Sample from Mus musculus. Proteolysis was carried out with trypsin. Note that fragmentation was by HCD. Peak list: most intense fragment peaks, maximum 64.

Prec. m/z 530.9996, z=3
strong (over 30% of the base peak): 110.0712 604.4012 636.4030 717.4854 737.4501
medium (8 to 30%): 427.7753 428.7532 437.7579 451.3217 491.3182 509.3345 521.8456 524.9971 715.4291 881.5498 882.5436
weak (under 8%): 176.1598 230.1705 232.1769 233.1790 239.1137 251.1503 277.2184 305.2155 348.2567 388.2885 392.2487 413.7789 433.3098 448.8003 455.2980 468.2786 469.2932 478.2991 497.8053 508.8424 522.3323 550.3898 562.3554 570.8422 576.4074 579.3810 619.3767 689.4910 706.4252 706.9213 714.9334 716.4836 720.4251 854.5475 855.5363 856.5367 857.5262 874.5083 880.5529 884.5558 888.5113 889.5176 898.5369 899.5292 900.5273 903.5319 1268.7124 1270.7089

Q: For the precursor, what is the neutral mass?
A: 1589.977 Da, found by subtracting 1.00728 from the m/z and multiplying the difference by 3.

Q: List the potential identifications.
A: (tmtpro)-SVLLHTGQK(tmtpro) [99%]

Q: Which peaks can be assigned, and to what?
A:
451.3217	y1
579.3810	y2
636.4030	y3
737.4501	y4
874.5083	y5
437.7579	y5++
392.2487	b1
491.3182	b2
604.4012	b3
717.4854	b4
854.5475	b5
427.7753	b5++
478.2991	b6++
570.8422	b8++
433.3098	y1-H2O
562.3554	y2-NH3
619.3767	y3-NH3
720.4251	y4-NH3
428.7532	y5-H2O++
469.2932	b6-H2O++
497.8053	b7-H2O++
576.4074	a3
689.4910	a4
524.9971	parent-H2O+++
239.1137	int. HT
251.1503	int. LH
110.0712	imm H
305.2155	intact tag

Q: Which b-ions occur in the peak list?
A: b1, b2, b3, b4, b5, b6 and b8.